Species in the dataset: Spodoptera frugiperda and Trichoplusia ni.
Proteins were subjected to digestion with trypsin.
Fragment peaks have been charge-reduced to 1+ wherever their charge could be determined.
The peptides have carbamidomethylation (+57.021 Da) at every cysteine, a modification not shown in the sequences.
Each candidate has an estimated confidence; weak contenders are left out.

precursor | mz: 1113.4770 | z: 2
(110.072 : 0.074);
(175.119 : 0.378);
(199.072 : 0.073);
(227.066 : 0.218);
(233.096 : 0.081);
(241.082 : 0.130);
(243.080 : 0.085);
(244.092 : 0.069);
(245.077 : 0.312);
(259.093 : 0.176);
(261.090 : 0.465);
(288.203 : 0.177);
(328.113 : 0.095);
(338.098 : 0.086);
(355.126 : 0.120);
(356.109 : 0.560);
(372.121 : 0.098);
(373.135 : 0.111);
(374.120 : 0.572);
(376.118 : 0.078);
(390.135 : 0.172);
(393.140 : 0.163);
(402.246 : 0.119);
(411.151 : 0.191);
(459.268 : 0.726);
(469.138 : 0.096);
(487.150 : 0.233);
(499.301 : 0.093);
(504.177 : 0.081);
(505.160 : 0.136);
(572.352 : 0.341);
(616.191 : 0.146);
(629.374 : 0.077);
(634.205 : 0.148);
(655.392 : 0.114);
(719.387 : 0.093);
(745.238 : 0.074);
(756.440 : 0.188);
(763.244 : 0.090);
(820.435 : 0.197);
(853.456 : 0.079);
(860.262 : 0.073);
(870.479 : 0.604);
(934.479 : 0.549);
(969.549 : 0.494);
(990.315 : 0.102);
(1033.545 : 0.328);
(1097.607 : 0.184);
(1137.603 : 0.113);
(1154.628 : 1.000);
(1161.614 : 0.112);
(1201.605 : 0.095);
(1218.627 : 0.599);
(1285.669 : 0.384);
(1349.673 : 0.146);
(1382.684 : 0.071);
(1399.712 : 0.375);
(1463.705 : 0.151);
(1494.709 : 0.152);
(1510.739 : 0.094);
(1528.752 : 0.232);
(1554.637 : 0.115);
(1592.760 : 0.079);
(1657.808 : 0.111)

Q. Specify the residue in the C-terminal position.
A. It is arginine (R).

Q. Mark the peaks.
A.
1154.628 → y11-CH4SO
459.268 → y4
870.479 → y8-CH4SO
1218.627 → y11
374.120 → b3
356.109 → b3-H2O
934.479 → y8
969.549 → y9-CH4SO
261.090 → internal EM
1285.669 → y12-CH4SO
175.119 → y1
1399.712 → y13-CH4SO
572.352 → y5
1033.545 → y9
245.077 → b2
487.150 → b4-H2O
1528.752 → y14-CH4SO
227.066 → b2-H2O
820.435 → y7
756.440 → y7-CH4SO
1097.607 → y10-CH4SO
288.203 → y2
259.093 → internal EE
390.135 → internal EME
1463.705 → y13
634.205 → b5
616.191 → b5-H2O
1349.673 → y12
505.160 → b4
241.082 → internal EE-H2O
355.126 → internal EEN-H2O
402.246 → y3
655.392 → y6-CH4SO
1161.614 → y10
1657.808 → y15-CH4SO
373.135 → internal EEN
990.315 → b8-H2O
372.121 → internal EME-H2O
1201.605 → y11-NH3
719.387 → y6
763.244 → b6
243.080 → internal EM-H2O
504.177 → internal MEEN
233.096 → internal EM-CO
1592.760 → y14
376.118 → internal DEM
745.238 → b6-H2O
860.262 → b7-NH3
244.092 → internal EN

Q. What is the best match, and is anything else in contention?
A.
* EDEMEENMGQVNTM[+15.9949]IGNLR, probability 0.99

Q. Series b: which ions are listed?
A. b2, b3, b4, b5 and b6.

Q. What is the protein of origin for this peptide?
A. Synaptosomal-associated protein (LOC118275813, A0A9R0DE45, Spodoptera frugiperda), residues 150 to 168 (not unique: other genes encoding it, 2).

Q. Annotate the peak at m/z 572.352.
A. Peak at m/z 572.352, assigned y5: the last 5 residues (IGNLR), charge 1+.

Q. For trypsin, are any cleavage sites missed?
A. No.